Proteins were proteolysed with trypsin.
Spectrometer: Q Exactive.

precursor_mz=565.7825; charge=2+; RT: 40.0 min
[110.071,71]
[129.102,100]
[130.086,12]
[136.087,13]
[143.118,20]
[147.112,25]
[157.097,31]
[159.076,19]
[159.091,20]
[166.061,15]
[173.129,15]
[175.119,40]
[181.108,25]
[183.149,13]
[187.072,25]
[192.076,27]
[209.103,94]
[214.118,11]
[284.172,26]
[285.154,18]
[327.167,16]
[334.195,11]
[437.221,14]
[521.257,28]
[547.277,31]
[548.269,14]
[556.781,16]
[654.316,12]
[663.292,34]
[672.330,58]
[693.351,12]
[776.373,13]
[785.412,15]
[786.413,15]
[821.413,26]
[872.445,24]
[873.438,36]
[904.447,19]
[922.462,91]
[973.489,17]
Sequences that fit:
#1 AHTQEEFIR, almost certain, 98%
Calculated mass: 1129.5516 Da; Precursor mass error: -1.0 ppm; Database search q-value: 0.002; Order not fixed by the main ion series: A1-H2, E5-I8
Peak assignments: 175.119 = y1 | 693.351 = y5 | 821.413 = y6 | 922.462 = y7 | 209.103 = b2 | 904.447 = y7-H2O | 521.257 = y8-H2O 2+ | 181.108 = a2 | 556.781 = parent-H2O 2+ | 110.071 = imm. H